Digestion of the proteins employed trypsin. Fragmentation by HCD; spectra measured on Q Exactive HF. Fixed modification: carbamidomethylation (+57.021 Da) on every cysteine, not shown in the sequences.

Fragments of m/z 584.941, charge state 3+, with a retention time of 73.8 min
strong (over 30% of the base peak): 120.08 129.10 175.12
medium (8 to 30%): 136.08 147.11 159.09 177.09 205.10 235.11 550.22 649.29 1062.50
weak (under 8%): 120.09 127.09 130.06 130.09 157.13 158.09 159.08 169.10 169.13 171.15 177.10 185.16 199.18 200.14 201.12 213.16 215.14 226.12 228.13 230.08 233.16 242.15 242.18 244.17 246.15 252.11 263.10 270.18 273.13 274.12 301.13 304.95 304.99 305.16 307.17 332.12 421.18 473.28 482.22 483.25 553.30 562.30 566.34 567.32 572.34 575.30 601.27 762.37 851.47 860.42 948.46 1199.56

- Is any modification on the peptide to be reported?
  No reportable modification.

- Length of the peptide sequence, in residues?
  The peptide has 14 residues.

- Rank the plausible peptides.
  FGSVYHNWLVEMDR
Probability correct: 0.99

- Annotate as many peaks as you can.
  120.08: F immonium, 175.12: y1, 649.29: y5, 550.22: y4, 136.08: Y immonium, 1062.50: y8, 159.09: W immonium, 205.10: b2, 421.18: y3, 762.37: y6, 948.46: y7, 158.09: y1-NH3, 177.10: a2, 301.13: YH internal, 1199.56: y9, 273.13: YH-CO internal, 213.16: LV internal, 252.11: HN internal, 185.16: LV-CO internal, 274.12: b3-H2O

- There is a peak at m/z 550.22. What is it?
  Identity of m/z 550.22: y4 - the last 4 residues (EMDR), charge 1+.

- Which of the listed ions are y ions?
  y1, y3, y4, y5, y6, y7, y8 and y9.

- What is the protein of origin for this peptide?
  X-linked lymphocyte-regulated protein 5C (Xlr5c, Q9JJR2), residues 122 to 135 (other genes whose proteins hold it: 2).